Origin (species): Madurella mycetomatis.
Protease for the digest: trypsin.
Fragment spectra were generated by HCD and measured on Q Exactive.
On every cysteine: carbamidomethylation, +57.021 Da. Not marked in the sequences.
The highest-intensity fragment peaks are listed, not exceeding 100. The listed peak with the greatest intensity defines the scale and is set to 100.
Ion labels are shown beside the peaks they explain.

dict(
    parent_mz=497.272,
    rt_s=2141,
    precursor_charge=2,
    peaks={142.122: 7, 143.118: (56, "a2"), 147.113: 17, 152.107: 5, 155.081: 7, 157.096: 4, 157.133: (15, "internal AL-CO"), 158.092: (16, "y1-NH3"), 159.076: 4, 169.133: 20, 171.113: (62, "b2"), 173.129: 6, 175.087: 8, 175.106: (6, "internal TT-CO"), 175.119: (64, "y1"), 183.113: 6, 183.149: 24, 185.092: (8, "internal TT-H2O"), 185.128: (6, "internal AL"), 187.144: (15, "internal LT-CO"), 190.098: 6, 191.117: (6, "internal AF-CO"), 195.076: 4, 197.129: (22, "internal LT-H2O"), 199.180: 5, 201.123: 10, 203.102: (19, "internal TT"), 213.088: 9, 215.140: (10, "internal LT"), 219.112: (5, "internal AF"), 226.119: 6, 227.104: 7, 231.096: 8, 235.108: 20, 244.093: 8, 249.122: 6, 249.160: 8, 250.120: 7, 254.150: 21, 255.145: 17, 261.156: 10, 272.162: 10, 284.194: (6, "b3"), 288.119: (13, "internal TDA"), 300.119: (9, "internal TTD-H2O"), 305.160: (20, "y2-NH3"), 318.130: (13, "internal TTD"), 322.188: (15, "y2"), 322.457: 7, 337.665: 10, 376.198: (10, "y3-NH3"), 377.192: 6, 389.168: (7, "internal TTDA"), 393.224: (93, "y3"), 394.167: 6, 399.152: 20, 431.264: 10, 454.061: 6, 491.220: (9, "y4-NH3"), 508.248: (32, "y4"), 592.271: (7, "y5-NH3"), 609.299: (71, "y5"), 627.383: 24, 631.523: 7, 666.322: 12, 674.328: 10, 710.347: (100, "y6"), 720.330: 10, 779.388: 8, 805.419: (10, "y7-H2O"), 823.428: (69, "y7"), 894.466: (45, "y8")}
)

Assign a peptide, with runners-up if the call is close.
1. VALTTDAFR	confident